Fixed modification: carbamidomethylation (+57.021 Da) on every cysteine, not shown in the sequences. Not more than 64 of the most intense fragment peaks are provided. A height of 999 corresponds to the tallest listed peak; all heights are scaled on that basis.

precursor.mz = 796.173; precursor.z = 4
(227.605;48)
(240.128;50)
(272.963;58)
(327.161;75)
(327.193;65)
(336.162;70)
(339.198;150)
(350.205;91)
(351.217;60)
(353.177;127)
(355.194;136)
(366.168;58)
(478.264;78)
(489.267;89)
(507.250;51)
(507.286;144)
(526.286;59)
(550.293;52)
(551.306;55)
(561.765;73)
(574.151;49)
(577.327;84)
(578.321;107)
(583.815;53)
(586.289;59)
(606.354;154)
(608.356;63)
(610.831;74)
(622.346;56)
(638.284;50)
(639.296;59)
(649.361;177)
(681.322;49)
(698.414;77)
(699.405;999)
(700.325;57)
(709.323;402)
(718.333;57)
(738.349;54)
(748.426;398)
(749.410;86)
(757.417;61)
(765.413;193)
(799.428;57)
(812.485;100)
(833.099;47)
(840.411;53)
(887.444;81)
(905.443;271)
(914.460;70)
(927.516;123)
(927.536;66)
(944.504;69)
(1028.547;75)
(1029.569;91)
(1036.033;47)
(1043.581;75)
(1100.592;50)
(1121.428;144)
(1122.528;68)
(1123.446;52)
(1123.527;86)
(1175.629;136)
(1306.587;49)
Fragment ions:
489.27	y_4
699.41	y_6 +PI
350.21	y_6++
812.49	y_7 +I
927.52	y_8 +D
1175.63	y_10 +FT
765.41	y_14++
240.13	b_3 +AAP
550.29	b_7
649.36	b_8 +V
748.43	b_9 +V
1043.58	b_12 +PPT
1100.59	b_13 +G
339.20	internal PAAV
353.18	internal PPTG
355.19	internal VPTG
507.25	internal PPTGPG
507.29	internal PAPAAV
Proposed sequence: AAPAPAAVVPPTGPGMAPVPTGVFTDIPISNIR
Estimated confidence: 90%
Alternatives: none in contention
Mods: none
Elemental formula: C145H233N37O41S
Calculated monoisotopic mass: 3180.7005 Da
Explained intensity: 46%
Bonds covered: 12 of 32
Measured neutral mass: 3180.663 Da

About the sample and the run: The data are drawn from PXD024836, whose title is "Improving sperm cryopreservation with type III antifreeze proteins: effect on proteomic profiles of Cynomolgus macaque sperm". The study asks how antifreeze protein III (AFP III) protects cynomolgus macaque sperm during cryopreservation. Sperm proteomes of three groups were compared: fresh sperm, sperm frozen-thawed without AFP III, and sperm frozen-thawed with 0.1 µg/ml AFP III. Sample conditions: organism: Macaca fascicularis; material: sperm. Proteins were subjected to digestion with trypsin. The peptides were measured on timsTOF Pro.